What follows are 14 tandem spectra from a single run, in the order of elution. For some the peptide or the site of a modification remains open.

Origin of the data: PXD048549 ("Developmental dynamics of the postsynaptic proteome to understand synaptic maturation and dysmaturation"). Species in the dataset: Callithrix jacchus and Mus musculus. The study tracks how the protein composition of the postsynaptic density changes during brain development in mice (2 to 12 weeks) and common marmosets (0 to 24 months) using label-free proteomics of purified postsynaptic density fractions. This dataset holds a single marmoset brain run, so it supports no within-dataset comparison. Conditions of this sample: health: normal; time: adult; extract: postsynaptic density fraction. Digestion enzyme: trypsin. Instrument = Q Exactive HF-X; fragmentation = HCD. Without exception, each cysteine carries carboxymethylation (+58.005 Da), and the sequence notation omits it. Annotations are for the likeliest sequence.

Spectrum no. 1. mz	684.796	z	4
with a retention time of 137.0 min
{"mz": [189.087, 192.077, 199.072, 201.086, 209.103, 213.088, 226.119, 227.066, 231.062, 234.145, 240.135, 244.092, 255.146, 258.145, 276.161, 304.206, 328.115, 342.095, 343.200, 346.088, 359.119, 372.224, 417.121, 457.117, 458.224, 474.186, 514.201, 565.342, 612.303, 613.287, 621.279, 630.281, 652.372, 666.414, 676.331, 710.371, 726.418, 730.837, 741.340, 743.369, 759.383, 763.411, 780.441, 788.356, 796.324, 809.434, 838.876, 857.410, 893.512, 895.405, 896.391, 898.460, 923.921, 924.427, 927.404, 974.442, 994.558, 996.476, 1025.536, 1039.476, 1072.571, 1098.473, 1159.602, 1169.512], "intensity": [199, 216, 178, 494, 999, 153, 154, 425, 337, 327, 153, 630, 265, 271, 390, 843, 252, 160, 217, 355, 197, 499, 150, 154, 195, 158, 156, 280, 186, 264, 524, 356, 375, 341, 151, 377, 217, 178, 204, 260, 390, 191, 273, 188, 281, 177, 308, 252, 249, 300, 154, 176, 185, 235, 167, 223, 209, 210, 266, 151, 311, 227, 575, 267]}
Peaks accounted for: {"227.066": "b_2-NH3", "244.092": "b_2", "258.145": "y_2-H2O", "342.095": "b_3-NH3", "359.119": "b_3", "457.117": "b_4-NH3", "730.837": "y_12^2", "759.383": "y_6", "788.356": "y_13^2", "838.876": "y_14^2", "895.405": "y_15^2", "923.921": "y_16^2", "924.427": "y_16^2 13C", "974.442": "y_17^2"}
Sequences that fit:
#1 DQDDDAETGLTDGEEKEEPKEEEK (strong)
Calculated monoisotopic mass: 2735.1417 Da; Backbone bonds with an ion: 9 of 23; From protein: Synaptotagmin (SYT1, A0A8J8YQP4); Residues: 177-200

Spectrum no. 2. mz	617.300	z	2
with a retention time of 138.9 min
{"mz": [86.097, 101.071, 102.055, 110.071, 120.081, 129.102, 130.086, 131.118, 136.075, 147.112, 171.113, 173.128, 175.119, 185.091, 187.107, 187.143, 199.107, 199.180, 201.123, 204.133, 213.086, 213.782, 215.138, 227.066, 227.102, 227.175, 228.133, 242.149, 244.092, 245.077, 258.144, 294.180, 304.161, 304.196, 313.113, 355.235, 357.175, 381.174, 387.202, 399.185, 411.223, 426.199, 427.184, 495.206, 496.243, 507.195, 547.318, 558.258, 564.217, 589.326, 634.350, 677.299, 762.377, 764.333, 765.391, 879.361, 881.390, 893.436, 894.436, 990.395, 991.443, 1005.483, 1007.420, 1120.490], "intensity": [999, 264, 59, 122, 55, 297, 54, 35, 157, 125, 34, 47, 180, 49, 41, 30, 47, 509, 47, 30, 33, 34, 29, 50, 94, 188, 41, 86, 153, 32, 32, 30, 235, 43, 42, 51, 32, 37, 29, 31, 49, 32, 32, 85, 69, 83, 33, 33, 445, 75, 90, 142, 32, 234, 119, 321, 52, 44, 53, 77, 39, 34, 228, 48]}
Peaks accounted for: {"86.097": "immonium L/I", "101.071": "immonium Q", "171.113": "int(LG)", "173.128": "int(SL-CO)", "175.119": "y_1", "199.180": "a_2", "201.123": "int(SL)", "227.175": "b_2", "228.133": "int(LGG)", "242.149": "int(LQ)", "244.092": "int(QD)", "258.144": "int(SLG)", "355.235": "b_3", "357.175": "int(LQD)", "495.206": "y_9-H2O^2", "507.195": "y_4", "564.217": "y_5", "677.299": "y_6", "764.333": "y_7", "879.361": "y_8", "990.395": "y_9-NH3", "1007.420": "y_9"}
Sequences that fit:
#1 ILQDSLGGNCR (very strong)
Calculated monoisotopic mass: 1232.5819 Da; Backbone bonds with an ion: 7 of 10
Likely interfering peptide: EDPEMSTALSR, 2+, precursor 618.28. Ions: b_2 245.077, y_5 547.318, y_6 634.350, y_7 765.391, y_8 894.436

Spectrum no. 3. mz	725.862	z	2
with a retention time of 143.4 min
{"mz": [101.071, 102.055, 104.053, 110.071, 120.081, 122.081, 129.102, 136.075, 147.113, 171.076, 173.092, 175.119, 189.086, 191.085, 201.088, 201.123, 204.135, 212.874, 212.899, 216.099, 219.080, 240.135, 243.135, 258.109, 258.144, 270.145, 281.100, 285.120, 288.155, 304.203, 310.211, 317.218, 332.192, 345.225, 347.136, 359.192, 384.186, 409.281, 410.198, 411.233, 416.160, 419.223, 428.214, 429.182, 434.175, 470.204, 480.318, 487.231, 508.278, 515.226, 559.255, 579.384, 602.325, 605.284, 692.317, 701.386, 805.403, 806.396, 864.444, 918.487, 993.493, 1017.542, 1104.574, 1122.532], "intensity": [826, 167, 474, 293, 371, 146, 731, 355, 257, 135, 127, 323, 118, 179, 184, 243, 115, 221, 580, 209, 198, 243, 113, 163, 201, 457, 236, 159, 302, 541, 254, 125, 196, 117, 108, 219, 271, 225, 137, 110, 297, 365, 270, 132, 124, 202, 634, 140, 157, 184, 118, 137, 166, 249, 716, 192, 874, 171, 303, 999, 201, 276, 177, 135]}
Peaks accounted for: {"101.071": "immonium Q", "102.055": "immonium E", "104.053": "immonium M", "129.102": "y_1-H2O", "147.113": "y_1", "191.085": "a_2", "204.135": "y_2", "219.080": "b_2", "258.144": "y_3-NH3", "332.192": "y_4", "347.136": "b_3", "416.160": "b_4-H2O", "419.223": "y_5", "434.175": "b_4", "515.226": "b_5-H2O", "605.284": "y_7", "692.317": "y_8", "805.403": "y_9", "918.487": "y_10", "1017.542": "y_11", "1104.574": "y_12"}
Sequences that fit:
#1 MSQSVIISGESGAGK (very strong)
Calculated monoisotopic mass: 1449.7133 Da; Backbone bonds with an ion: 11 of 14; From protein: Unconventional myosin-VI (MYO6, A0A8I3WTU5); Residues: 143-157

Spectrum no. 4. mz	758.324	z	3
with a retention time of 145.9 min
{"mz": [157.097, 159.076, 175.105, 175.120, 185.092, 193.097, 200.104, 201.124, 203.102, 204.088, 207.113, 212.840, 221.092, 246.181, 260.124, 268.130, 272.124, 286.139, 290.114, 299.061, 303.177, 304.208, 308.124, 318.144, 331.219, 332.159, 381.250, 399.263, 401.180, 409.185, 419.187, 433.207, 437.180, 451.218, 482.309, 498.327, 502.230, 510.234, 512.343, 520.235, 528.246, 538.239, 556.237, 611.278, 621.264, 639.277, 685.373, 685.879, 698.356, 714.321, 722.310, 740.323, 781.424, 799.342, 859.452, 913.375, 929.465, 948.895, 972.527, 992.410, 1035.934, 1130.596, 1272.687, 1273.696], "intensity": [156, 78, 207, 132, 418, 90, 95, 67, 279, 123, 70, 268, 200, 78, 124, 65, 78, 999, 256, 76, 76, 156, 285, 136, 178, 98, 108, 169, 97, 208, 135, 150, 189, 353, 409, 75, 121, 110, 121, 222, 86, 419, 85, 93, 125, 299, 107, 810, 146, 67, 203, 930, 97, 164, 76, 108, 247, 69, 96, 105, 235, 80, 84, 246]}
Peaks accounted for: {"175.105": "a_2", "175.120": "y_1", "185.092": "b_2-H2O", "203.102": "b_2", "272.124": "b_3-H2O", "331.219": "y_2", "799.342": "y_12^2", "913.375": "y_14^2", "948.895": "y_15^2", "992.410": "y_16^2", "1035.934": "y_17^2"}
Sequences that fit:
#1 TTSSANNPNLMYQDECDRR (strong)
Calculated monoisotopic mass: 2271.9485 Da; Backbone bonds with an ion: 7 of 18

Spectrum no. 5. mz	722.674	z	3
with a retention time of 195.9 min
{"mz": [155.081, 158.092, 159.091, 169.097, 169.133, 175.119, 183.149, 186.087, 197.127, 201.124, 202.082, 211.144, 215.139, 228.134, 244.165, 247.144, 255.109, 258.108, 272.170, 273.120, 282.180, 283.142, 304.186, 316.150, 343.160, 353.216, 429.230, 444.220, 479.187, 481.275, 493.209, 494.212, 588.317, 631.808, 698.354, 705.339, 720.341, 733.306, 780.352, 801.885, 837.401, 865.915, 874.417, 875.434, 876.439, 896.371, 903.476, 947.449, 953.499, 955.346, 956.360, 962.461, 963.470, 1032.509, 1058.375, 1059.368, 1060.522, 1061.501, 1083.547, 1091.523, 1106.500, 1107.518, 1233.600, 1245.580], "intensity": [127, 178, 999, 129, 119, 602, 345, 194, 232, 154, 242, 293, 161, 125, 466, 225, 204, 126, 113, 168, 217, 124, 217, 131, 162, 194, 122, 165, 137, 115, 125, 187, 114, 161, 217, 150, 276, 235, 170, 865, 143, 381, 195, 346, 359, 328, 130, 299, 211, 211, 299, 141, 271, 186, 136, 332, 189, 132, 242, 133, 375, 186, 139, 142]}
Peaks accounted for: {"158.092": "y_1-NH3", "159.091": "immonium W", "175.119": "y_1", "255.109": "b_3-H2O", "258.108": "int(EAG)", "273.120": "b_3", "283.142": "int(GAPG)", "493.209": "b_5", "588.317": "y_5", "631.808": "y_11^2", "801.885": "y_14^2", "837.401": "y_15^2", "865.915": "y_16^2", "947.449": "y_17^2", "1245.580": "y_11-NH3"}
Sequences that fit:
#1 GSQYGAPGWPLYGEDEAGRR (strong)
Calculated monoisotopic mass: 2164.9926 Da; Backbone bonds with an ion: 7 of 19; From protein: KIAA1549 (KIAA1549, F7EU43); Residues: 1842-1861

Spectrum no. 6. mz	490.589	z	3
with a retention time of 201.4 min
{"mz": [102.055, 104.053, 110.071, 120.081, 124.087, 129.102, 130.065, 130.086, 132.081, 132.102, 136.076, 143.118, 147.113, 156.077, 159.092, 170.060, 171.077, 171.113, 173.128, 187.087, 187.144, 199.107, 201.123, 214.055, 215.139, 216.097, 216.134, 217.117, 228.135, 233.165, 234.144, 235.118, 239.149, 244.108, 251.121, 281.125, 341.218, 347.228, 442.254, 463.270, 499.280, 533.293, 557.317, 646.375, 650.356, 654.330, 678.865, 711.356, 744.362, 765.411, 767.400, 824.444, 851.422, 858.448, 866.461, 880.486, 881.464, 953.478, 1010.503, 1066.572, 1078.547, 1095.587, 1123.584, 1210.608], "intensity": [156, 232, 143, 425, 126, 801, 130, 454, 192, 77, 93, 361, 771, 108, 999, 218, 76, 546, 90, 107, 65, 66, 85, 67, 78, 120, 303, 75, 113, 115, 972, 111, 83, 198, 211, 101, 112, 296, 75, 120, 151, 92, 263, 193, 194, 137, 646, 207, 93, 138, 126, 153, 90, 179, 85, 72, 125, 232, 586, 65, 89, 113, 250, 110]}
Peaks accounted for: {"104.053": "immonium M", "120.081": "immonium F", "129.102": "y_1-H2O", "130.086": "y_1-NH3", "147.113": "y_1", "159.092": "immonium W", "228.135": "int(IGG)", "251.121": "a_2", "341.218": "int(IGGL)", "851.422": "y_7", "1078.547": "y_10"}
Sequences that fit:
#1 MFIGGLSWDTSKK (very weak)
#2 HGPNAPALYSNLSK picked at isotope +1 (very weak)
More than one peptide fits the precursor and some of the fragments.
Likely interfering peptide: LGWVRPDLGELSK, 3+, precursor 490.61. Ions: b_2 171.113, y_2 234.144, y_3 347.228, y_5 533.293, y_6 646.375, b_7 824.444, b_10 1123.584

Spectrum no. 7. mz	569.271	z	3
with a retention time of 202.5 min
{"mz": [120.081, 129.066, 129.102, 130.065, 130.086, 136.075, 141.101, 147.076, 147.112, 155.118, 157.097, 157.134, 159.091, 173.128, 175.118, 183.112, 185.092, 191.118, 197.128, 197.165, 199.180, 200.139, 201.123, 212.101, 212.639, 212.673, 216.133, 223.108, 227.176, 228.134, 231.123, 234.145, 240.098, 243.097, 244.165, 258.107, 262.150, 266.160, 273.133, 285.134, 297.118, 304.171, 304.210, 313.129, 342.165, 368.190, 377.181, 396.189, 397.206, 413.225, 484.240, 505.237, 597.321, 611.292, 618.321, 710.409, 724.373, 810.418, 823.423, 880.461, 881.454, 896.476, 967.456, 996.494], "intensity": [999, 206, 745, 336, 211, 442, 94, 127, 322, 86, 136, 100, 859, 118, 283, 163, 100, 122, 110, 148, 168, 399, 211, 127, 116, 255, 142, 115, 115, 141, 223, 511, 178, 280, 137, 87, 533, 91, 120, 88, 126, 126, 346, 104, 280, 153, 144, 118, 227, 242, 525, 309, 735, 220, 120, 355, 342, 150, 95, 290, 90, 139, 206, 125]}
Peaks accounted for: {"120.081": "immonium F", "175.118": "y_1", "200.139": "a_2", "228.134": "b_2", "262.150": "y_2", "377.181": "y_3", "396.189": "b_4-NH3", "505.237": "y_4", "618.321": "y_5"}
Sequences that fit:
#1 NLQGHFEDFLQDSR (strong)
Calculated monoisotopic mass: 1704.7856 Da; Backbone bonds with an ion: 6 of 13; From protein: Microtubule actin crosslinking factor 1 (MACF1, A0A8I3WPV5); Residues: 1115-1128

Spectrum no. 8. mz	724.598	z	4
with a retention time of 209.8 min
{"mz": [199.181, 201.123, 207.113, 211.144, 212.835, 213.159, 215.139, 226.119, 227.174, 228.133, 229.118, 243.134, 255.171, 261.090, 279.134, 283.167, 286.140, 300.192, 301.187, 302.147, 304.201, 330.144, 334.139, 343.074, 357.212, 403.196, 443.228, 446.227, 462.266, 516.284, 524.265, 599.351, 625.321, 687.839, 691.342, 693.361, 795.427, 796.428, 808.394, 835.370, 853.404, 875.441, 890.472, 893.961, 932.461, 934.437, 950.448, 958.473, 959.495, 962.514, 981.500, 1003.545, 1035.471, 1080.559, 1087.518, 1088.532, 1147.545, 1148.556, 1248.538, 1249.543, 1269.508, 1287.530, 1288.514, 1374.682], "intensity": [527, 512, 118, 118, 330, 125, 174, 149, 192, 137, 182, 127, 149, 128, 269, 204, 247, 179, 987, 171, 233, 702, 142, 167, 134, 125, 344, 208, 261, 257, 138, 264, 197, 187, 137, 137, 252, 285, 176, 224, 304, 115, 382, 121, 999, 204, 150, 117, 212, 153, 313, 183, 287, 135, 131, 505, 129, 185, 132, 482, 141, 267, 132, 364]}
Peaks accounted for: {"199.181": "a_2", "227.174": "b_2", "357.212": "int(VKE)", "462.266": "y_4", "691.342": "y_12^2", "693.361": "b_6", "808.394": "y_14^2", "853.404": "y_7", "932.461": "b_8-H2O", "950.448": "b_8", "981.500": "y_8", "1080.559": "y_9"}
Sequences that fit:
#1 LLEAHEEQNSEAYTEAVKEFDSISR (strong)
Calculated monoisotopic mass: 2894.3570 Da; Backbone bonds with an ion: 9 of 24

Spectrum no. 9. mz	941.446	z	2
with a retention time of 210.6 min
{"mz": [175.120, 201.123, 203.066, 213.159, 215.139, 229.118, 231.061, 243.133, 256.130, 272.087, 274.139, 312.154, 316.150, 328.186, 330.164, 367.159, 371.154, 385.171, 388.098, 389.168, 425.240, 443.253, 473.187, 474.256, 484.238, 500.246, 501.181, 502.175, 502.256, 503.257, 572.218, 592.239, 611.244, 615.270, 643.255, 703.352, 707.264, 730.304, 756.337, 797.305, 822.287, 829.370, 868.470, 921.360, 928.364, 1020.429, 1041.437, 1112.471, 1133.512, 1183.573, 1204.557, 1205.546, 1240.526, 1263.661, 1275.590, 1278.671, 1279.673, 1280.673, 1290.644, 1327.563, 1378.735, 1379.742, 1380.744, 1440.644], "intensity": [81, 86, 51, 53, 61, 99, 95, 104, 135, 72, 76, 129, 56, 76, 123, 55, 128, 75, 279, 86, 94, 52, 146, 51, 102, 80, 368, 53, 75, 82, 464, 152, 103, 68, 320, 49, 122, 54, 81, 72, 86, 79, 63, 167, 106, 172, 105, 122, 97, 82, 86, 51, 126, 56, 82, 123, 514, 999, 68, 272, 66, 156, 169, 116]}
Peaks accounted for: {"175.120": "y_1", "592.239": "b_5", "703.352": "y_6", "1290.644": "y_12"}
Sequences that fit:
#1 AVCM[+15.9949]LSNTTAIAEAWAR (weak)

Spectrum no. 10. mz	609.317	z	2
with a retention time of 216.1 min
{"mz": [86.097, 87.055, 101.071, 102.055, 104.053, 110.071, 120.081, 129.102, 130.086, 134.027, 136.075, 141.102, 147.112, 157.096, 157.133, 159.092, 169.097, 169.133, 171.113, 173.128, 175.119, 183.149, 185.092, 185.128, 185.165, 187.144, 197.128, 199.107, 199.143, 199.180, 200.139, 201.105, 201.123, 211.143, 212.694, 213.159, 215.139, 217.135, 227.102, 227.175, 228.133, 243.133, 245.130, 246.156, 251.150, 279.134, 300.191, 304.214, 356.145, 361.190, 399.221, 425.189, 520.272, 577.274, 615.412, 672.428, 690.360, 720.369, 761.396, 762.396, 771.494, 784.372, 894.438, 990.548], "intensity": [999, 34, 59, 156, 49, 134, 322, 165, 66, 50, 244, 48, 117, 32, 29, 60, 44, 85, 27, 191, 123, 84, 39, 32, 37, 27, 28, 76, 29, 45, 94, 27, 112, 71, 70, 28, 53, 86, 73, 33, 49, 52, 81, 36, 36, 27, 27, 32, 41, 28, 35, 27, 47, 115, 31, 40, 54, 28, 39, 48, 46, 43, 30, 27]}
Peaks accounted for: {"86.097": "immonium L/I", "104.053": "immonium M", "129.102": "y_1-H2O", "130.086": "y_1-NH3", "134.027": "a_1", "147.112": "y_1", "399.221": "int(VLDA)", "672.428": "y_6", "771.494": "y_7"}
Sequences that fit:
#1 CGPMVLDALIK (strong)
Calculated monoisotopic mass: 1216.6196 Da; Backbone bonds with an ion: 3 of 10

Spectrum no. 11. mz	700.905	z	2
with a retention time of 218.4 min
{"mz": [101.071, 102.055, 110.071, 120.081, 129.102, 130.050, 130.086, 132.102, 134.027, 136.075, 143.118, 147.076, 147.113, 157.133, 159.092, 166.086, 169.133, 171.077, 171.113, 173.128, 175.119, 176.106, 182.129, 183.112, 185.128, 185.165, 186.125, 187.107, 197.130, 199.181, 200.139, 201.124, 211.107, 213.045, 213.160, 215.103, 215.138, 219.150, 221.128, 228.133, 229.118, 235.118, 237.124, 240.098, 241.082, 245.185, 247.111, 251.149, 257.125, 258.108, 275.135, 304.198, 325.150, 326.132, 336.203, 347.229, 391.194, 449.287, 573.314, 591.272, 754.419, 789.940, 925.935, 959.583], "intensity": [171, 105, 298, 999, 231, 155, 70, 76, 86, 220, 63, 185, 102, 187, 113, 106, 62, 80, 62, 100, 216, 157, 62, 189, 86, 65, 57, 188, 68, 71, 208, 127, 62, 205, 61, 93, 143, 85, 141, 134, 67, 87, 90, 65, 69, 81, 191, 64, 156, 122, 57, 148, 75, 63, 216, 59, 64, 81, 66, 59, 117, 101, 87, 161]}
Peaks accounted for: {"101.071": "a_1", "102.055": "immonium E", "129.102": "y_1-H2O", "130.086": "y_1-NH3", "147.113": "y_1", "200.139": "a_2", "211.107": "b_2-NH3", "228.133": "b_2", "325.150": "b_3-H2O", "326.132": "b_3-NH3", "347.229": "y_3", "959.583": "y_9"}
Sequences that fit:
#1 QVDVSVELLASLK (strong)
Calculated monoisotopic mass: 1399.7922 Da; Backbone bonds with an ion: 4 of 12

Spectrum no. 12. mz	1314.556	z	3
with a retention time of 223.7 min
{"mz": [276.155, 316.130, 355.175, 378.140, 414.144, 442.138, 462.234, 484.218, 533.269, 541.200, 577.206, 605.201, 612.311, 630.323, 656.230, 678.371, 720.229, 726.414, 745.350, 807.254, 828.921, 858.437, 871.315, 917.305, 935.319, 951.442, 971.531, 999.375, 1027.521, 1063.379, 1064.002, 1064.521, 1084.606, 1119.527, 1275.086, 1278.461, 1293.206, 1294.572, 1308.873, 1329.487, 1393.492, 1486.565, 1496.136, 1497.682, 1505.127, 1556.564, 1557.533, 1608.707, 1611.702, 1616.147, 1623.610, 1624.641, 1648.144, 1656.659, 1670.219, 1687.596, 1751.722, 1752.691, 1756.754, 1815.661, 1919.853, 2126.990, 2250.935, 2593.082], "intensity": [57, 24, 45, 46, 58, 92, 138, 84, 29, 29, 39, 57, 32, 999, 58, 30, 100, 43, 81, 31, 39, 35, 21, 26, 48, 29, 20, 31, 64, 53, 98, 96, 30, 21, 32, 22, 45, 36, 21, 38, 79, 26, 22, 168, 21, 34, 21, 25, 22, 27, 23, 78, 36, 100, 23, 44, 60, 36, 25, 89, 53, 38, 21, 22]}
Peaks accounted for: {"276.155": "y_2", "316.130": "int(WE)", "355.175": "int(PAW)", "378.140": "b_3-CH4SO", "414.144": "a_3", "442.138": "b_3", "462.234": "y_3", "484.218": "int(PAWE)", "533.269": "y_4", "541.200": "b_4-CH4SO", "577.206": "a_4", "605.201": "b_4", "612.311": "y_5-H2O", "630.323": "y_5", "656.230": "b_5-CH4SO", "678.371": "y_11^2", "720.229": "b_5", "745.350": "y_6", "807.254": "b_6", "828.921": "y_13^2", "858.437": "y_7", "871.315": "b_7-CH4SO", "917.305": "b_7-H2O", "935.319": "b_7", "999.375": "b_8-CH4SO", "1063.379": "b_8", "1064.002": "y_17^2", "1084.606": "y_9", "1119.527": "y_18-NH3^2", "1275.086": "y_20^2", "1278.461": "b_10", "1308.873": "parent-NH3^3", "1329.487": "b_11-CH4SO", "1393.492": "b_11", "1556.564": "b_12", "1611.702": "y_26^2", "1648.144": "b_26-NH3^2", "1656.659": "b_26^2", "1687.596": "b_13", "1815.661": "b_14", "2126.990": "y_17"}
Sequences that fit:
#1 [+42.0106]-M[+15.9949]DHYDSQQTNDYMQPEEDWDRDLLLDPAWEK (very strong)
Calculated monoisotopic mass: 3940.6469 Da; Backbone bonds with an ion: 20 of 30

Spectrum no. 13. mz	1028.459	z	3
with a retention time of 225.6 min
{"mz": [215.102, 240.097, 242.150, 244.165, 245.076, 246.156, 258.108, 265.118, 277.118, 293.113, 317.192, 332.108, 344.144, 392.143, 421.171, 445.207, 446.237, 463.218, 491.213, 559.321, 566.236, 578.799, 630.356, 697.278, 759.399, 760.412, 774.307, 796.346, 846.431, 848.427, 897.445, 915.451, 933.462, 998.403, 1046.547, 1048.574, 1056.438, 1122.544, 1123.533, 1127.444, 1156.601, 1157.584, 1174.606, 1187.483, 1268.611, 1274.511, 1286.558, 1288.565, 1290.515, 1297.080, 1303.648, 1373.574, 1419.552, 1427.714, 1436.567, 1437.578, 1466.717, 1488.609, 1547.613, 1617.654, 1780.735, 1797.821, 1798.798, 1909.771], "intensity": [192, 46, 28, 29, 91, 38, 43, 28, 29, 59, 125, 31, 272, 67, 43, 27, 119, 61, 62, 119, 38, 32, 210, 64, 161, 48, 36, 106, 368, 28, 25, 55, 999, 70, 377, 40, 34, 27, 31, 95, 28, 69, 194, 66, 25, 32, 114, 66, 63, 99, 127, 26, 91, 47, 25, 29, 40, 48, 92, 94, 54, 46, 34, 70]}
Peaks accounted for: {"215.102": "b_2", "240.097": "int(EQ-H2O)", "242.150": "int(QL)", "245.076": "int(DE)", "246.156": "y_2", "258.108": "int(EQ)", "265.118": "int(EY-CO)", "277.118": "int(EF)", "293.113": "int(EY)", "317.192": "y_3", "332.108": "int(SDE)", "344.144": "b_3", "392.143": "int(DEF)", "421.171": "int(YEQ)", "446.237": "y_4", "463.218": "a_4", "491.213": "b_4", "559.321": "y_5", "566.236": "int(PLCGH)", "578.799": "y_11-H2O^2", "630.356": "y_6", "697.278": "int(PLCGHM)", "759.399": "y_7", "846.431": "y_8", "915.451": "y_9-H2O", "933.462": "y_9", "1046.547": "y_10", "1056.438": "b_9", "1156.601": "y_11-H2O", "1157.584": "y_11-NH3", "1174.606": "y_11", "1187.483": "b_10", "1286.558": "b_11", "1288.565": "y_23-NH3^2", "1297.080": "y_23^2", "1303.648": "y_12", "1373.574": "b_12", "1466.717": "y_13", "1488.609": "b_13", "1617.654": "b_14", "1780.735": "b_15", "1797.821": "y_16", "1909.771": "b_16"}
Sequences that fit:
#1 VDEFPLCGHMVSDEYEQLSSEALEAAR (very strong)
Calculated monoisotopic mass: 3082.3536 Da; Backbone bonds with an ion: 20 of 26

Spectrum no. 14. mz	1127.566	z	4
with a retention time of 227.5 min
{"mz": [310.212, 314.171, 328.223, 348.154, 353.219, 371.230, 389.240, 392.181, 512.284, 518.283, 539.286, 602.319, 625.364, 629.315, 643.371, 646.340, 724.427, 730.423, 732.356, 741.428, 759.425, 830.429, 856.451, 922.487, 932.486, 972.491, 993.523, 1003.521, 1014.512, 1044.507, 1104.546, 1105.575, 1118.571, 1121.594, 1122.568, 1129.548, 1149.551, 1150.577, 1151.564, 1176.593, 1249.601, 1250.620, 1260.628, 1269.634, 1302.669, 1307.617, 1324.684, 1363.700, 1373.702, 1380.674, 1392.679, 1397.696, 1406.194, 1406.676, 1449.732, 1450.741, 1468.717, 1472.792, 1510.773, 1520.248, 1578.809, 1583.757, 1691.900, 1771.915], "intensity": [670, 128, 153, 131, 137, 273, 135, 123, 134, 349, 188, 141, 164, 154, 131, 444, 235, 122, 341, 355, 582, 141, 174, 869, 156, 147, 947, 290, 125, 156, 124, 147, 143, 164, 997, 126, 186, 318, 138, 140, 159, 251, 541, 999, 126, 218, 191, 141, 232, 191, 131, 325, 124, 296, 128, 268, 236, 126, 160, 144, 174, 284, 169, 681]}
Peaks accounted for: {"310.212": "b_3-H2O", "328.223": "b_3", "348.154": "int(FEA)", "371.230": "y_3-H2O", "389.240": "y_3", "392.181": "int(VEY)", "518.283": "y_4", "602.319": "int(PIVEY)", "629.315": "y_5-NH3", "643.371": "b_6", "646.340": "y_5", "724.427": "b_7-H2O", "759.425": "y_6", "922.487": "y_7", "993.523": "y_8", "1044.507": "y_17^2", "1104.546": "y_9-H2O", "1118.571": "b_11", "1122.568": "y_9", "1269.634": "y_10", "1324.684": "b_24^2", "1380.674": "y_11-NH3", "1397.696": "y_11", "1406.194": "b_25^2", "1468.717": "y_12", "1520.248": "b_27^2", "1583.757": "y_13"}
Sequences that fit:
#1 LTIVDTVGFGDQINKDDSYKPIVEYIDAQFEAYLQEELK (strong)
Calculated monoisotopic mass: 4506.2370 Da; Backbone bonds with an ion: 17 of 38